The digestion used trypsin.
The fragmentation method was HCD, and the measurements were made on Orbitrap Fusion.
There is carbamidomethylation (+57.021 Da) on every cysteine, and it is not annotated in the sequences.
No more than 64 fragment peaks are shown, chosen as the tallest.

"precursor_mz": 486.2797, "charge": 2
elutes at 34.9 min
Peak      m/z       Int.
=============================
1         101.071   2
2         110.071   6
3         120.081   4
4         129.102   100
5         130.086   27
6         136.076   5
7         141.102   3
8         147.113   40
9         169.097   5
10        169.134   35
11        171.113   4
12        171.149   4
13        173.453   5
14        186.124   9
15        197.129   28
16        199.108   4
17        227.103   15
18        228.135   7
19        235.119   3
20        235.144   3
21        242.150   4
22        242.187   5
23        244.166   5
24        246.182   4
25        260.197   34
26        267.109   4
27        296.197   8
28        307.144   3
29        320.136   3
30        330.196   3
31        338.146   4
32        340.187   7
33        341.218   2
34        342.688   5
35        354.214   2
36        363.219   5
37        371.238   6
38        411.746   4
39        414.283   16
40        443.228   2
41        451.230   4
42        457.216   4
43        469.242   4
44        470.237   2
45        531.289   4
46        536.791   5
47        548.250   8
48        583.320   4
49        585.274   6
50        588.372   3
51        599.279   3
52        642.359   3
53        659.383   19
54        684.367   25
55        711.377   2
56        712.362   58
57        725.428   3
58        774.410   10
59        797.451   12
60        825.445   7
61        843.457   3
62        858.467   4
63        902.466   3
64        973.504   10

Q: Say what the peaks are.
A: y1 = 147.113, y2 = 260.197, y7 = 858.467, b3 = 371.238, b5 = 583.320, b6 = 712.362, b7 = 825.445, y1-H2O = 129.102, y1-NH3 = 130.086, y2-H2O = 242.187, b2-H2O = 197.129, b3-NH3 = 354.214, b4-NH3 = 469.242, a6 = 684.367, a7 = 797.451, int(PEL) = 340.187, int(TRDP) = 470.237

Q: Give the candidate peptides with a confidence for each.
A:
#1 LTRDPELK (confidence 0.98)